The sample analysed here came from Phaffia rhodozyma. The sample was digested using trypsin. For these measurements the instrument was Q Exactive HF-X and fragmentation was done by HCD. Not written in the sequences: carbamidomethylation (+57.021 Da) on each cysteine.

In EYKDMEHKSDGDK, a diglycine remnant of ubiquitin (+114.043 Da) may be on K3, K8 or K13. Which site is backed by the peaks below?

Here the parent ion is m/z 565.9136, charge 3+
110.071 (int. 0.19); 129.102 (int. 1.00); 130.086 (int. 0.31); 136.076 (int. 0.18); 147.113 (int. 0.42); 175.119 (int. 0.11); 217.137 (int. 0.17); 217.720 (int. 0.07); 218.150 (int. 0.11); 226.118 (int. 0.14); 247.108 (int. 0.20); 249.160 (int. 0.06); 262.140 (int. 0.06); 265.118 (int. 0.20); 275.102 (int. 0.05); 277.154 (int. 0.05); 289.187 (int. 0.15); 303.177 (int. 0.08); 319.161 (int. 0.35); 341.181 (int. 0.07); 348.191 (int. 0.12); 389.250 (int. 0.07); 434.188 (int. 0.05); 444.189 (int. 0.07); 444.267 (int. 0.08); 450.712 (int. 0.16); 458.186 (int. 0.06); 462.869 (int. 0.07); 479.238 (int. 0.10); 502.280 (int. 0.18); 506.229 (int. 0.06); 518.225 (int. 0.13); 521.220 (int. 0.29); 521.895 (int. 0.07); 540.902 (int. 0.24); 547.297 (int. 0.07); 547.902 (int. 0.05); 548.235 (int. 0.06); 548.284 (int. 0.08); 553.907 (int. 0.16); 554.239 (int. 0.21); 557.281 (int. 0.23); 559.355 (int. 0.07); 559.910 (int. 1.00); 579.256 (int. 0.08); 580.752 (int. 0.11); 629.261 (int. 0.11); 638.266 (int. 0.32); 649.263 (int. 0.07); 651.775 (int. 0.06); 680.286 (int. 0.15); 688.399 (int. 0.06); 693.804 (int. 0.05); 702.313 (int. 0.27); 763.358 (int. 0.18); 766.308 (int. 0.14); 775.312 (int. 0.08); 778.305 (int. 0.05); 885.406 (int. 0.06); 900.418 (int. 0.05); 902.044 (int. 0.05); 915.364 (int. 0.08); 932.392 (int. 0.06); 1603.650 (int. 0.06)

The modified site is K8, giving EYKDMEHK(gg)SDGDK. Compatible with y7++ at 450.712, y10++ at 638.266 and y6+ at 763.358: K8. Not compatible: K3. Putting the modification on K8 matches y1+ at 147.113, y3+ at 319.161 and y5+ at 521.220; putting it on K13 does not.

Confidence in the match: 0.99
Peak assignments: 559.91 prec-H2O+++, 129.10 y1-H2O+, 147.11 y1+, 319.16 y3+, 638.27 y10++, 130.09 y1-NH3+, 521.22 y5+, 702.31 y11++, 265.12 a2+, 110.07 imm. H, 763.36 y6+, 136.08 imm. Y, 450.71 y7++, 680.29 b10-H2O++, 766.31 b12-H2O++, 518.23 b4-H2O+, 580.75 y9++, 629.26 y10-H2O++, 915.36 b7-H2O+, 775.31 b12++, 579.26 b8-H2O++, 649.26 b5-H2O+, 506.23 y8-H2O++, 262.14 y2+, 458.19 b7-H2O++, 434.19 y4+, 693.80 y11-NH3++, 275.10 b2-H2O+, 778.31 b6-H2O+, 900.42 y7+